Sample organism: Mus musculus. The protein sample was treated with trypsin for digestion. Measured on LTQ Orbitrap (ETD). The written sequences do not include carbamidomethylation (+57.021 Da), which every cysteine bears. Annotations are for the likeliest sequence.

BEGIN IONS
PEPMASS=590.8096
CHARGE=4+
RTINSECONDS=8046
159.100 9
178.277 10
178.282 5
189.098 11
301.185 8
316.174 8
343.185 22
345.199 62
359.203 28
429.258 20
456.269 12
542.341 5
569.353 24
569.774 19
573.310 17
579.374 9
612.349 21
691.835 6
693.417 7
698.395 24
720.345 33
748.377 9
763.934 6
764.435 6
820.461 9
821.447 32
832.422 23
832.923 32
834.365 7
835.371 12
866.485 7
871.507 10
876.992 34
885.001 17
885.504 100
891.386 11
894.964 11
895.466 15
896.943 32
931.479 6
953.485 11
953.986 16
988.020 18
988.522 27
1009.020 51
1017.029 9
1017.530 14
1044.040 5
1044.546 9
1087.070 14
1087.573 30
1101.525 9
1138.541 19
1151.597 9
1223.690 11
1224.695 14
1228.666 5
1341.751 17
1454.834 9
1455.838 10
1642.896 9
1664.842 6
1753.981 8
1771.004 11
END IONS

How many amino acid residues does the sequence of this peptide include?
Peptide length = 20 residues.

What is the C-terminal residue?
R (arginine).

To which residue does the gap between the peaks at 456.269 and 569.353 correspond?
The spacing comes out at 113.084. That corresponds to leucine or isoleucine (L/I), residue mass 113.084.

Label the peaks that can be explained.
359.203 [y3 +SPR]; 159.100 [z1 +R]; 343.185 [z3 +SP]; 456.269 [z4 +L]; 569.353 [z5 +L]; 698.395 [z6 +E]; 866.485 [z8 +AP]; 1223.690 [z11 +FPL]; 612.349 [z11++]; 763.934 [z13++ +RF]; 821.447 [z14++ +D]; 894.964 [z15++ +M[Oxidation]]; 1009.020 [z17++ +EV]; 1087.070 [z18++ +R]; 189.098 [c2 +NG]; 345.199 [c3 +R]; 573.310 [c5 +EV]; 720.345 [c6 +M[Oxidation]]; 835.371 [c7 +D]; 1138.541 [c9 +RF]; 569.774 [c9++]; 691.835 [c11++ +FP]; 748.377 [c12++ +L]; 832.422 [c14++ +AP]; 896.943 [c15++ +E]; 953.485 [c16++ +L]; 1224.695 [z11+H]; 1642.896 [z14+H]; 834.365 [c7-H]; 764.435 [z13++ isotope]; 832.923 [c14++ isotope]; 895.466 [z15++ isotope]; 953.986 [c16++ isotope]; 1087.573 [z18++ isotope]

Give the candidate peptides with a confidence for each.
NGREVM[Oxidation]DRFFPLAPELLSPR
How sure: high, 99%

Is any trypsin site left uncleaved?
Count: 2. Location: after R3 and R8.

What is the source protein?
Methyltransferase HEMK2 (Hemk2, Q6SKR2), residues 147 to 166 (other genes whose proteins hold it: 1).

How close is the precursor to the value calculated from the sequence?
Expected m/z 590.8099; deviation -0.6 ppm.

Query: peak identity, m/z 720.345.
m/z 720.345 is labelled c6, which refers to the first 6 residues (NGREVM), charge 1+.